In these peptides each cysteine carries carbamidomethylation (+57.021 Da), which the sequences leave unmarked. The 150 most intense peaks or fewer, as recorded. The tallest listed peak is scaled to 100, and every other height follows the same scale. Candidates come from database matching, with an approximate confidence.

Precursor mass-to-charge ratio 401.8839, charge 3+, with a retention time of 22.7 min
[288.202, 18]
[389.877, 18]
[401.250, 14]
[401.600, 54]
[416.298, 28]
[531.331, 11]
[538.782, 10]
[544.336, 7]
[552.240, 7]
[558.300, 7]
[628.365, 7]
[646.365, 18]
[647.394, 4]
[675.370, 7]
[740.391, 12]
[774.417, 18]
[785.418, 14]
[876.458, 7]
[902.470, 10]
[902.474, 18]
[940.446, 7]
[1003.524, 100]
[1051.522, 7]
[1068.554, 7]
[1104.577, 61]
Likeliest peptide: VTTGAQDDLRK
Posterior probability: 0.99
Modified residues: none | Theoretical neutral mass: 1202.6255 Da | Precursor mass error: +3.6 ppm | Intensity explained: 53% | Protein: Mitochondrial inner membrane m-AAA protease component paraplegin (spg7.L, A0A8J0U646) | Location: 616-626 | Protein's organism: Xenopus laevis | Measured neutral mass: 1202.630 Da
Peaks accounted for: 416.298 (y3), 531.331 (y4), 646.365 (y5), 774.417 (y6), 902.470 (y8), 1003.524 (y9), 1104.577 (y10), 558.300 (b6)

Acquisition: Sample from Xenopus laevis. The peptides come from proteins digested with trypsin. What were the spectra measured on? TripleTOF 4600.